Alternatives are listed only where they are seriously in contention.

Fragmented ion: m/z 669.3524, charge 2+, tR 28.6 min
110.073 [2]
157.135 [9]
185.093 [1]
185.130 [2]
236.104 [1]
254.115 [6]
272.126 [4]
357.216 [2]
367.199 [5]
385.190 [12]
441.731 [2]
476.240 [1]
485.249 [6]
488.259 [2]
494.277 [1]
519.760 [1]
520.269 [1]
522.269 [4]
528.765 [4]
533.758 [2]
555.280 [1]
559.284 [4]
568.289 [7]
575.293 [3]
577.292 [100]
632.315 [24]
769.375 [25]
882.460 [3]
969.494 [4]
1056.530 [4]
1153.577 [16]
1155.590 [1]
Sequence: AIPSSIHGSANQR
Conf.: 0.99
Molecular formula: C55H92N20O19
Precursor mass error: +4.1 ppm
Matched intensity: 92%
Bonds covered: 8 of 12
Taxon: Homo sapiens
Observed mass: 1336.690 Da
Order not fixed by the main ion series: A1-I2, A10-R13
Matched peaks: {"imm H": 110.073, "a2": 157.135, "int(PS)": 185.093, "b2": 185.130, "int(PSS-H2O)": 254.115, "int(PSS)": 272.126, "y7 2+": 385.190, "y8 2+": 441.731, "y9-H2O 2+": 476.240, "y9 2+": 485.249, "y4": 488.259, "y10-H2O 2+": 519.760, "int(PSSIH)": 522.269, "y10 2+": 528.765, "y11-H2O 2+": 568.289, "y5": 575.293, "y11 2+": 577.292, "y6": 632.315, "y7": 769.375, "y8": 882.460, "y9": 969.494, "y10": 1056.530, "y11": 1153.577}

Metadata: The sample was obtained from Homo sapiens. Ion dissociation was performed by HCD.